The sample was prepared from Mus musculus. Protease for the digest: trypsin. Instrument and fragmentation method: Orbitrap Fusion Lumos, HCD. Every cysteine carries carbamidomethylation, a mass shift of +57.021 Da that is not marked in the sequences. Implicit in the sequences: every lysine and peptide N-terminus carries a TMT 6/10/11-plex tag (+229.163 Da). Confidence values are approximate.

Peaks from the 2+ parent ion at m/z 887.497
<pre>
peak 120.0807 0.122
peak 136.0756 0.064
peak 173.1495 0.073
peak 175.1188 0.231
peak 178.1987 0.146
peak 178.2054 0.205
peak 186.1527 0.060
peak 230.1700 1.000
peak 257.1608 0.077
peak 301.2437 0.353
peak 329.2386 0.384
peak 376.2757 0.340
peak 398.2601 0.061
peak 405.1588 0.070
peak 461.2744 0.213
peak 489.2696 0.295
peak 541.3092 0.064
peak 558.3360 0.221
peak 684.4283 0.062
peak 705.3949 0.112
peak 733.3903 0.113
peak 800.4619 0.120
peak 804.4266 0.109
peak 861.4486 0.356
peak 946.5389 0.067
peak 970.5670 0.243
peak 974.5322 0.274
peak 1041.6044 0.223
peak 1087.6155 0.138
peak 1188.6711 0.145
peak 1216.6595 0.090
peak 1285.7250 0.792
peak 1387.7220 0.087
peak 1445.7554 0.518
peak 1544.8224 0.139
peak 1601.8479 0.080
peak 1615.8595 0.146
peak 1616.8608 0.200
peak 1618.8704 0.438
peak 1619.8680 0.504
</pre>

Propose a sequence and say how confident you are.
1. VCPFAGILENGIVR | high

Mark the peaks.
175.1188  y1
558.3360  y5
800.4619  y7
970.5670  y9
1041.6044  y10
1188.6711  y11
1285.7250  y12
1445.7554  y13
329.2386  b1
489.2696  b2
733.3903  b4
804.4266  b5
861.4486  b6
974.5322  b7
1087.6155  b8
1216.6595  b9
1387.7220  b11
257.1608  y2-NH3
541.3092  y5-NH3
301.2437  a1
461.2744  a2
705.3949  a4
946.5389  a7
405.1588  CPF internal
120.0807  immonium F
230.1700  intact tag

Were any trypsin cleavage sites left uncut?
None present.

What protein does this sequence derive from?
Beta-2-glycoprotein 1 (Apoh, Q01339), residues 83 to 96 (other genes whose proteins hold it: 1).

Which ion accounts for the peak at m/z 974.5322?
The signal at m/z 974.5322 corresponds to b7, namely the first 7 residues (VCPFAGI), charge 1+.